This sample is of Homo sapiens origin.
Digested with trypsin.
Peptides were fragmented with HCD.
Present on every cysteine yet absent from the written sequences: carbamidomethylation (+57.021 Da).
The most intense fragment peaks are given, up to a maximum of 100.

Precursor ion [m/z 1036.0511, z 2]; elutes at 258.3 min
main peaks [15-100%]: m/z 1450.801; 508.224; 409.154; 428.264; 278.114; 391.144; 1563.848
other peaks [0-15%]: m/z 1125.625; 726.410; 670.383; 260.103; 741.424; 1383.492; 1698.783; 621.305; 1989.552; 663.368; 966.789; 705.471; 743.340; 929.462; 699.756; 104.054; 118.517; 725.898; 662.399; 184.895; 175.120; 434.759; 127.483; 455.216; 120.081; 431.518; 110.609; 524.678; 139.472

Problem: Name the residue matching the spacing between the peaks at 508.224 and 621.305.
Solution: Difference 113.081, in line with leucine or isoleucine (L/I) (residue mass 113.084).

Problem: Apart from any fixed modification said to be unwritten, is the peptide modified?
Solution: Yes, it bears carbamylation on the N-terminus.

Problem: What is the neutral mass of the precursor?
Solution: 2070.088 Da, i.e. (m/z − 1.00728) × 2.

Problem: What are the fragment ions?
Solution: [(104.054, "Imm-M"), (120.081, "Imm-F"), (175.120, "y1"), (260.103, "b2-H2O"), (278.114, "b2"), (391.144, "b3-H2O"), (409.154, "b3"), (428.264, "y4"), (455.216, "internal-PEVE"), (508.224, "b4"), (621.305, "b5"), (670.383, "y6"), (725.898, "y14²⁺"), (741.424, "y7"), (1125.625, "y11"), (1450.801, "y14"), (1563.848, "y15")]

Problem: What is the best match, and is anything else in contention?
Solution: [+43.0058]-FSMVLPEVEAALAEIPGVR [0.99]

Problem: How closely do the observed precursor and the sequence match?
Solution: The m/z calculates to 1036.0483, so the error is +2.7 ppm.

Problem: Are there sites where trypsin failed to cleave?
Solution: No site was missed.